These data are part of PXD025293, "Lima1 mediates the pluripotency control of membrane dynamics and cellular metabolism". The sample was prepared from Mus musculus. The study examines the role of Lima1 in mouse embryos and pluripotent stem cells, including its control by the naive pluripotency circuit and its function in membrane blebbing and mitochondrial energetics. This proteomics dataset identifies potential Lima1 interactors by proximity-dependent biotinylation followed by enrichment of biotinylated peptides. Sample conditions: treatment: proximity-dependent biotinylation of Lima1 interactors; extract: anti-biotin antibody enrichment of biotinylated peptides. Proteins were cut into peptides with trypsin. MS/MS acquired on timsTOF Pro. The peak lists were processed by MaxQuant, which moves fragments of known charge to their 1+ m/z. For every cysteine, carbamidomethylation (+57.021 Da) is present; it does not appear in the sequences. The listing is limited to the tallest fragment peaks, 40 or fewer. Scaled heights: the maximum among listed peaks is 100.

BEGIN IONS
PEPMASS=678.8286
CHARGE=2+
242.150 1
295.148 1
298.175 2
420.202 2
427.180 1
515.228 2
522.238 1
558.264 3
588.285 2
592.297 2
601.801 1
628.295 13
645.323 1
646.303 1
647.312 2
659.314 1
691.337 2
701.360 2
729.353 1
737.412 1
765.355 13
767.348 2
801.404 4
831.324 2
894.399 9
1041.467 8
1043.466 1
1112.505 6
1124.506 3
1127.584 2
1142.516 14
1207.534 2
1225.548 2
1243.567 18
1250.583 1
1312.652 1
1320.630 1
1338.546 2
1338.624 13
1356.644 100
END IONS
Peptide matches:
1. ITTFEHAHNMR (secure)
Modified residues: none; Molecular formula: C58H89N19O17S; Calculated mass: 1355.6405 Da; Precursor error: +1.6 ppm; Matched intensity: 77%; Backbone bonds with an ion: 7 of 10; From protein: Elongation factor 2 (Eef2, P58252); Residues: 485-495; Measured neutral mass: 1355.643 Da; Peptide ends: one end was not made by the enzyme; Stretches of unproven order: A7-H8, N9-R11
Assigned peaks: b3-H2O at 298.175, y3 at 420.202, internal TFEH at 515.228, b5 at 592.297, y5 at 628.295, a6 at 701.360, b6 at 729.353, y6 at 765.355, y7 at 894.399, y8 at 1041.467, y9-H2O at 1124.506, y9 at 1142.516, y10-H2O at 1225.548, y10 at 1243.567, precursor at 1356.644